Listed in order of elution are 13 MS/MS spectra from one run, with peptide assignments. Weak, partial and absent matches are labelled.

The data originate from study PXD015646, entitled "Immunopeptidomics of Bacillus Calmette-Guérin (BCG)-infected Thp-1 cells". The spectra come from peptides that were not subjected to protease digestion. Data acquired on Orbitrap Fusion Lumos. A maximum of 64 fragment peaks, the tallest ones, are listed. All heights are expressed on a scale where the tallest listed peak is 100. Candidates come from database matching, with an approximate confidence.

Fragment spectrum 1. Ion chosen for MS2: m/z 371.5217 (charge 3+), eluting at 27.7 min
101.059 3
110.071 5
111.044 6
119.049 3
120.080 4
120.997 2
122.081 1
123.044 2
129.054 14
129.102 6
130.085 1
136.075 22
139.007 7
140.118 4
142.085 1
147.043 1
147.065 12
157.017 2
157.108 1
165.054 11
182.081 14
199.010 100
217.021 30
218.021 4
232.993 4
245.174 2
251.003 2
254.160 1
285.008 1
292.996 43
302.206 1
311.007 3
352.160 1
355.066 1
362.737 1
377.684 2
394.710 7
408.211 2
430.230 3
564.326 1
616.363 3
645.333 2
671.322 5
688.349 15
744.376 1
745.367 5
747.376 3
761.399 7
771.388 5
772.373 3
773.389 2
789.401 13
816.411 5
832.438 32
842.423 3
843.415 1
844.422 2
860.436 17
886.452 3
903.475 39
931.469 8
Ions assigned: 182.081 y1, 254.160 b2, 688.349 b5, 789.401 b6, 860.436 b7, 931.469 b8, 671.322 b5-NH3, 771.388 b6-H2O, 772.373 b6-NH3, 842.423 b7-H2O, 843.415 b7-NH3, 761.399 a6, 832.438 a7, 903.475 a8, 136.075 immonium Y
Call: RPYRDTAAY - near certain

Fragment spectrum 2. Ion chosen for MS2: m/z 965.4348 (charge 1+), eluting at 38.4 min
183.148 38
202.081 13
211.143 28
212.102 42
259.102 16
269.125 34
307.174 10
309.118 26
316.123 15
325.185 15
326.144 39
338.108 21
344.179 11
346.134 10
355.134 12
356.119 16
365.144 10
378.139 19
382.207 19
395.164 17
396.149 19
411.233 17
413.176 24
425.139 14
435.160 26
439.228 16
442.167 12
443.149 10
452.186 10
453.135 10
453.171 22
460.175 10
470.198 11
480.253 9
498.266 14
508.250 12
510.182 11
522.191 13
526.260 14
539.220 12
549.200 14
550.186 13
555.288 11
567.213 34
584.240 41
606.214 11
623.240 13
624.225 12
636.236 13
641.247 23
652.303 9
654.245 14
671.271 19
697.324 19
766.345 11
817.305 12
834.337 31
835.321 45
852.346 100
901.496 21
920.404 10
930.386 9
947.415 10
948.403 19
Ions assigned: 641.247 y7, 852.346 y9, 211.143 b2, 325.185 b3, 382.207 b4, 439.228 b5, 526.260 b6, 697.324 b8, 365.144 y3-H2O, 510.182 y5-NH3, 623.240 y7-H2O, 624.225 y7-NH3, 834.337 y9-H2O, 835.321 y9-NH3, 508.250 b6-H2O, 766.345 b9-H2O, 183.148 a2, 411.233 a5, 498.266 a6, 947.415 p-H2O, 948.403 p-NH3, 202.081 internal NS, 212.102 internal PN, 259.102 internal SGN, 269.125 internal PNG, 316.123 internal NGGS, 326.144 internal PNGG, 346.134 internal SGNS, 413.176 internal PNGGS, 470.198 internal PNGGSG
Call: LPNGGSGNSY - near certain

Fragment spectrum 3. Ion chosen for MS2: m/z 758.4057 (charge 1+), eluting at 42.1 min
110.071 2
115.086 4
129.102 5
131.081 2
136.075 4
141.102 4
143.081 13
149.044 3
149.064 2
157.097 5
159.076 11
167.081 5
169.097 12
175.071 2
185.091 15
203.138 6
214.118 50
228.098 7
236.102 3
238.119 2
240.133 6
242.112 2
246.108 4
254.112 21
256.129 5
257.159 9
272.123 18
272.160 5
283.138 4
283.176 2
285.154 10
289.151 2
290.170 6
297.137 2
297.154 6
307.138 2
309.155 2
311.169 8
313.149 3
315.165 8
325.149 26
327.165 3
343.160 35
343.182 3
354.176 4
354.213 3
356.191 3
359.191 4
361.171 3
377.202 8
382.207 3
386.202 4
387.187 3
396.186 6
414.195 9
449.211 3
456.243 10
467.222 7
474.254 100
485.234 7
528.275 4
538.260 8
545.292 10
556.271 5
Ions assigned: 203.138 y2, 474.254 y5, 545.292 y6, 143.081 b2, 214.118 b3, 285.154 b4, 414.195 b5, 485.234 b6, 556.271 b7, 456.243 y5-H2O, 396.186 b5-H2O, 467.222 b6-H2O, 538.260 b7-H2O, 115.086 a2, 257.159 a4, 386.202 a5, 528.275 a7, 254.112 internal AAE-H2O, 272.123 internal AAE, 343.160 internal AAAE
Call: AAAAEAAAI - likely; AAAAAEALA - long shot
More than one peptide fits the precursor and some of the fragments.

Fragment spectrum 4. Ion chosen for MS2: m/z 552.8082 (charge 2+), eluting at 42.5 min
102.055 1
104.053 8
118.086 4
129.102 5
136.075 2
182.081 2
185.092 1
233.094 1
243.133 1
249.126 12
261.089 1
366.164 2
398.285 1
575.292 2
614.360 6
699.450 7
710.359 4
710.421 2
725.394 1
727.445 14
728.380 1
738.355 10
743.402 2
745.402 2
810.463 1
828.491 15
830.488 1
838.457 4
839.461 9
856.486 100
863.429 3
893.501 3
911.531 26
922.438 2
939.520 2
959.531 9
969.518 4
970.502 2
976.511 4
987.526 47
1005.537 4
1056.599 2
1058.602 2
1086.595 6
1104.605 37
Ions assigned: 118.086 y1, 249.126 y2, 863.429 y7, 976.511 y8, 398.285 b3, 614.360 b5, 727.445 b6, 856.486 b7, 987.526 b8, 710.421 b6-NH3, 839.461 b7-NH3, 969.518 b8-H2O, 970.502 b8-NH3, 699.450 a6, 828.491 a7, 959.531 a8, 1104.605 p, 233.094 internal EM-CO, 243.133 internal EL, 261.089 internal EM, 102.055 immonium E, 104.053 immonium M
Call: KLRSELEMV - near certain
Apparently also in the isolation window: YPRSAYPSY (2+), giving 182.081 y1, 366.164 y3, 575.292 b5, 738.355 b6, 922.438 b8

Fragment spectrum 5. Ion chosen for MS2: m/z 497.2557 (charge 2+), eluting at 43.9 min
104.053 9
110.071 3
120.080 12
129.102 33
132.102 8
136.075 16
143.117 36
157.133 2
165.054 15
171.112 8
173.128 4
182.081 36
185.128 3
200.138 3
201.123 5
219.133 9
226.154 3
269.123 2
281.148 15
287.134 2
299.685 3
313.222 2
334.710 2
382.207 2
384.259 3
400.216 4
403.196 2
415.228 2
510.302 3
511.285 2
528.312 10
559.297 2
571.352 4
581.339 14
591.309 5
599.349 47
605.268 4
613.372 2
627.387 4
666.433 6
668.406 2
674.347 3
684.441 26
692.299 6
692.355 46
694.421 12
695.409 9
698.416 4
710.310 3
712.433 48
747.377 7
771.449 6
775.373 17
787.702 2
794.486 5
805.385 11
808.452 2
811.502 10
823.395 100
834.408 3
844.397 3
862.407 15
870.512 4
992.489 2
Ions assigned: 132.102 y1, 219.133 y2, 591.309 y5, 692.355 y6, 823.395 y7, 171.112 b2, 403.196 b4, 559.297 b5, 775.373 b7, 862.407 b8, 201.123 y2-H2O, 674.347 y6-H2O, 805.385 y7-H2O, 844.397 b8-H2O, 143.117 a2, 747.377 a7, 834.408 a8, 104.053 immonium M
Call: GLMTRSESL - near certain

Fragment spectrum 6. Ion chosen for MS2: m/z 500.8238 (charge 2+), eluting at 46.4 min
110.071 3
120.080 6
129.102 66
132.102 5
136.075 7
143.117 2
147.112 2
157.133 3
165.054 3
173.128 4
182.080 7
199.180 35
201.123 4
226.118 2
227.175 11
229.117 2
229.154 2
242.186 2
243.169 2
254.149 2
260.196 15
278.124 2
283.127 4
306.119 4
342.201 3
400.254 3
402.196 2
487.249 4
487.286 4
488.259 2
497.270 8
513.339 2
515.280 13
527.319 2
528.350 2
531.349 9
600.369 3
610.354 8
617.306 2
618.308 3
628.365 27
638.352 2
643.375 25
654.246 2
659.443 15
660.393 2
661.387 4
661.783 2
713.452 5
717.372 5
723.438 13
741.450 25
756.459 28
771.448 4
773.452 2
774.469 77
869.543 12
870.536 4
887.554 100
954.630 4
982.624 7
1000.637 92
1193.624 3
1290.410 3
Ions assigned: 132.102 y1, 260.196 y2, 531.349 y5, 659.443 y6, 774.469 y7, 887.554 y8, 227.175 b2, 342.201 b3, 527.319 b5, 628.365 b6, 741.450 b7, 869.543 b8, 242.186 y2-H2O, 243.169 y2-NH3, 229.154 y4-NH3++, 513.339 y5-H2O, 756.459 y7-H2O, 610.354 b6-H2O, 723.438 b7-H2O, 199.180 a2, 600.369 a6, 713.452 a7, 1000.637 p, 201.123 internal LD-CO, 229.117 internal LD, 400.254 internal KGTI, 402.196 internal DKGT
Call: ILDKGTIKL - near certain

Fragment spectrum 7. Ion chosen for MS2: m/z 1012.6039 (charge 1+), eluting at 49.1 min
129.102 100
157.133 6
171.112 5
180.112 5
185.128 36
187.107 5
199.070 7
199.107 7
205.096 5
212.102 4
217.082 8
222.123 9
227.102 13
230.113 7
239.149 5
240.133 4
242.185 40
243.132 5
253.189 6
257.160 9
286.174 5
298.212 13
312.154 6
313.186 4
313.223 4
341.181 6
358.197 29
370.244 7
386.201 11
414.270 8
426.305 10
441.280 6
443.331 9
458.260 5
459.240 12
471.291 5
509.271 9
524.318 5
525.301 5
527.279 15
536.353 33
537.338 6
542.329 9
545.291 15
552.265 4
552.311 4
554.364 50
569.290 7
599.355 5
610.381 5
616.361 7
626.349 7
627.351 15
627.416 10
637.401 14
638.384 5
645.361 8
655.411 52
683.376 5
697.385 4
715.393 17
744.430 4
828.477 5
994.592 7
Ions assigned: 358.197 y3, 459.240 y4, 715.393 y6, 828.477 y7, 185.128 b2, 298.212 b3, 426.305 b4, 554.364 b5, 655.411 b6, 243.132 y2-H2O, 569.290 y5-H2O, 697.385 y6-H2O, 536.353 b5-H2O, 537.338 b5-NH3, 637.401 b6-H2O, 638.384 b6-NH3, 157.133 a2, 627.416 a6, 994.592 p-H2O, 171.112 internal TP-CO, 199.107 internal TP, 212.102 internal QT-H2O, 227.102 internal PE, 230.113 internal QT, 242.185 internal IK, 257.160 internal KQ, 313.223 internal AIK, 370.244 internal IKQ, 441.280 internal AIKQ, 471.291 internal IKQT
Call: IAIKQTPEL - near certain

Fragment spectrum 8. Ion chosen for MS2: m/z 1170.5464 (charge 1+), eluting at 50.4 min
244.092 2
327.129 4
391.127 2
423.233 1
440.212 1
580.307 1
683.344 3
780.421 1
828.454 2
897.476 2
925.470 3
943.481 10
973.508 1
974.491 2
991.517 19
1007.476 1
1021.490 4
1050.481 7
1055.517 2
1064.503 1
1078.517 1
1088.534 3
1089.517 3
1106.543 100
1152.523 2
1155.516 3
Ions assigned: 580.307 y4, 780.421 y6, 1055.517 y8, 244.092 b2, 391.127 b3, 991.517 y8-CH4SO, 327.129 b3-CH4SO, 440.212 b4-CH4SO, 683.344 b6-CH4SO, 925.470 b8-CH4SO, 1106.543 p-CH4SO, 1152.523 p-H2O
Call: DQM(ox)ISRIEY - very likely

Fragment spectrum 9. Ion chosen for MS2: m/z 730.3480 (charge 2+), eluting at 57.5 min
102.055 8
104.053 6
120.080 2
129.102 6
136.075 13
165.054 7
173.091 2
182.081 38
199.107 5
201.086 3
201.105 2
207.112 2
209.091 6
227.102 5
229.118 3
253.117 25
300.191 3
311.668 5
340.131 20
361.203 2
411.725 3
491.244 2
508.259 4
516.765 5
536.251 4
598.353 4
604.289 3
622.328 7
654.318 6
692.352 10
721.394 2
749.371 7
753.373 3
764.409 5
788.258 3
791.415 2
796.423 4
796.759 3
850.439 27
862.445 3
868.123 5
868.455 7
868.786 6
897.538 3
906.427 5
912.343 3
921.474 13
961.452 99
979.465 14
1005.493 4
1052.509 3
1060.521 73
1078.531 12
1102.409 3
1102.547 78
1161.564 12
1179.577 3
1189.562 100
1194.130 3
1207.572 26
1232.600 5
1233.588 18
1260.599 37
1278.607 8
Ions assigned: 182.081 y1, 253.117 y2, 906.427 y8, 1005.493 y9, 1102.547 y10, 1233.588 y11, 227.102 b2, 979.465 b9, 1078.531 b10, 1207.572 b11, 604.289 b11++, 1278.607 b12, 209.091 b2-H2O, 340.131 b3-H2O, 536.251 b5-H2O, 692.352 b6-H2O, 749.371 b7-H2O, 961.452 b9-H2O, 1060.521 b10-H2O, 1189.562 b11-H2O, 1260.599 b12-H2O, 102.055 a1, 199.107 a2, 1179.577 a11, 173.091 internal EA-CO, 201.086 internal EA, 229.118 internal VE, 622.328 internal PVRGPD, 104.053 immonium M, 136.075 immonium Y
Call: EPMPVRGPDVEAY - near certain

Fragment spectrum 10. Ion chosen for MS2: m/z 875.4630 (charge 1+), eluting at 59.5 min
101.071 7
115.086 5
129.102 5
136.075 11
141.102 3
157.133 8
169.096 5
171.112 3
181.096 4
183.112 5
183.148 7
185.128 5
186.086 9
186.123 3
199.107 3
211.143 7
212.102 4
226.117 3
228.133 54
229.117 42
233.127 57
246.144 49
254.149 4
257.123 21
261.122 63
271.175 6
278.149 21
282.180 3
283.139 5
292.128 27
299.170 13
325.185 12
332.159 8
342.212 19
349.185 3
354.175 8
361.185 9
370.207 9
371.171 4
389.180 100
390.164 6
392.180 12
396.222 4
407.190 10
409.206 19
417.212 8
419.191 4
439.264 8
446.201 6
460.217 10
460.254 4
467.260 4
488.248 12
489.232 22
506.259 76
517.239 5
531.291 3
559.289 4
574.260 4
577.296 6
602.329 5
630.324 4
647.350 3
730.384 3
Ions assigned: 246.144 y2, 409.206 y3, 506.259 y4, 577.296 y5, 185.128 b2, 299.170 b4, 370.207 b5, 467.260 b6, 630.324 b7, 228.133 y2-H2O, 488.248 y4-H2O, 489.232 y4-NH3, 157.133 a2, 271.175 a4, 342.212 a5, 439.264 a6, 602.329 a7, 186.086 internal GGA, 226.117 internal GAP, 283.139 internal GGAP, 332.159 internal APY, 389.180 internal PYQ, 460.217 internal APYQ, 101.071 immonium Q, 136.075 immonium Y
Call: ALGGAPYQV - near certain

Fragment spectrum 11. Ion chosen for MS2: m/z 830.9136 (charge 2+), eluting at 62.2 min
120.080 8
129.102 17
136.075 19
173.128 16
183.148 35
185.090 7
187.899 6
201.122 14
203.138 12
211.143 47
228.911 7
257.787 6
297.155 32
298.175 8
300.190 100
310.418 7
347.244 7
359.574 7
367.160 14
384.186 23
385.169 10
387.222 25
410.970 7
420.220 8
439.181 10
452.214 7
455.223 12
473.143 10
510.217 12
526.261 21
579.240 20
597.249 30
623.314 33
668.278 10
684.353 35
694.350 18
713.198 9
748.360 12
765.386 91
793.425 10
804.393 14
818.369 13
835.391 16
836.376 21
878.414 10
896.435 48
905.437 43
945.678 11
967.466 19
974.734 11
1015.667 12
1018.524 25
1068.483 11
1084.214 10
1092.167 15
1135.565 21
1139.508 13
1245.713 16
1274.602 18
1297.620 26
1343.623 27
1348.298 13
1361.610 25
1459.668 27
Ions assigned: 203.138 y2, 300.190 y3, 387.222 y4, 684.353 y7, 896.435 y9, 967.466 y10, 1135.565 y12, 526.261 b6, 623.314 b7, 694.350 b8, 765.386 b9, 1274.602 b14, 1361.610 b15, 878.414 y9-H2O, 748.360 b9-NH3, 1343.623 b15-H2O, 183.148 internal PL-CO, 185.090 internal SP, 211.143 internal PL, 297.155 internal PAQ, 298.175 internal SPL, 384.186 internal PAQS, 385.169 internal PEAS, 439.181 internal PDPE, 452.214 internal PAAPD, 510.217 internal PDPEA, 597.249 internal PDPEAS
Call: AAPAQSPAAPDPEASPLA - very likely

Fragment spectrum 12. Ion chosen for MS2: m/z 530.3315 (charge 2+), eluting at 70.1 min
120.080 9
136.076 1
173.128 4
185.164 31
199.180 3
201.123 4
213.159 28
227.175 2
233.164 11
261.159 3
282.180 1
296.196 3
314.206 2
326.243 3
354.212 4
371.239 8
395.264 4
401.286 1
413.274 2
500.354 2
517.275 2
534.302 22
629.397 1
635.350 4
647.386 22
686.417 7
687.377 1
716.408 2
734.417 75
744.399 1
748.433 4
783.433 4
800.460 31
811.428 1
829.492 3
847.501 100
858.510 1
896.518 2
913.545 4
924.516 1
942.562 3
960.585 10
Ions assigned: 371.239 y3, 534.302 y4, 647.386 y5, 734.417 y6, 847.501 y7, 960.585 y8, 213.159 b2, 326.243 b3, 413.274 b4, 354.212 y3-NH3, 517.275 y4-NH3, 716.408 y6-H2O, 829.492 y7-H2O, 395.264 b4-H2O, 185.164 a2, 173.128 internal LS-CO, 199.180 internal LL-CO, 201.123 internal LS, 227.175 internal LL, 296.196 internal LLS-H2O, 314.206 internal LLS, 136.076 immonium Y
Call: VLLSIYPRV - near certain
Apparently also in the isolation window: FLNGEVIRL (2+), giving 261.159 b2, 401.286 y3, 500.354 y4, 629.397 y5, 686.417 y6, 800.460 y7, 913.545 y8

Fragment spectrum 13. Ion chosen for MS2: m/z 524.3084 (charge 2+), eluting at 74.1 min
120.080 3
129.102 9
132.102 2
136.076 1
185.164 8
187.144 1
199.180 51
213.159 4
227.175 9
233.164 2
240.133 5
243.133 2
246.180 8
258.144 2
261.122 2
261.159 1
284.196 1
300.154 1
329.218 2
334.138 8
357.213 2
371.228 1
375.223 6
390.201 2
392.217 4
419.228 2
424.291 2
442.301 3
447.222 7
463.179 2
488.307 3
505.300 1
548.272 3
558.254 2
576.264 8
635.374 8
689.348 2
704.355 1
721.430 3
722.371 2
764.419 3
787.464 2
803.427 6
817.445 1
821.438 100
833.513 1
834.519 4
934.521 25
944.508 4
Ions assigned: 246.180 y2, 375.223 y3, 488.307 y4, 635.374 y5, 764.419 y6, 821.438 y7, 934.521 y8, 227.175 b2, 284.196 b3, 357.213 y3-H2O, 803.427 y7-H2O, 199.180 a2, 233.164 internal FL-CO, 240.133 internal EK-H2O, 243.133 internal LE, 258.144 internal EK, 261.159 internal FL, 300.154 internal IGE, 334.138 internal GEF, 371.228 internal LEK, 390.201 internal EFL, 447.222 internal IGEF, 120.080 immonium F
Call: LIGEFLEKV - near certain